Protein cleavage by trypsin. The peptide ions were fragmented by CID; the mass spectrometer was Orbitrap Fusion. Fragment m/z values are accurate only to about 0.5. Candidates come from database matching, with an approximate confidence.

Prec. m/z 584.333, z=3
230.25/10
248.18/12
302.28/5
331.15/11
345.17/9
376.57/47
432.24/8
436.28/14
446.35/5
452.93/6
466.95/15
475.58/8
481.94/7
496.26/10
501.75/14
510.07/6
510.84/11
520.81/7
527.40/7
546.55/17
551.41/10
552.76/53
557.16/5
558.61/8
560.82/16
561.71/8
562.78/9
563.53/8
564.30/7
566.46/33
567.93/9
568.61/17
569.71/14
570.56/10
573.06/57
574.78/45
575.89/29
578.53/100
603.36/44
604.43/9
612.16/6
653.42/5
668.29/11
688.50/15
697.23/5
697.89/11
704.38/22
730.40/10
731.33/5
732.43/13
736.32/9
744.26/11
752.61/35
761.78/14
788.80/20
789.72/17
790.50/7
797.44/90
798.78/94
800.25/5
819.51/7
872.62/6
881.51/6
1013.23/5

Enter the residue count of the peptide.
The peptide is 11 residues long.

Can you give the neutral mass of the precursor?
1749.977 Da; that is (m/z − 1.00728) times 3.

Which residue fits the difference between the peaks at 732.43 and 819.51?
Spacing 87.08 -> serine (S), residue mass 87.03.

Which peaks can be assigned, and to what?
302.28 is y3^2; 345.17 is b1; 376.57 is y1; 466.95 is b6^2; 546.55 is y2; 552.76 is y8^2; 574.78 is b8^2; 578.53 is p-H2O^3; 603.36 is y3 or b9^2; 688.50 is b10^2; 704.38 is y10^2; 732.43 is y4; 819.51 is y5

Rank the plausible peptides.
#1 [TMT6plex]-DRFVGQSEGK[Acetyl]K[TMT6plex] 0.99

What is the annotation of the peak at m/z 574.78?
The annotation at m/z 574.78 is b8^2, which stands for the first 8 residues (DRFVGQSE), charge 2+.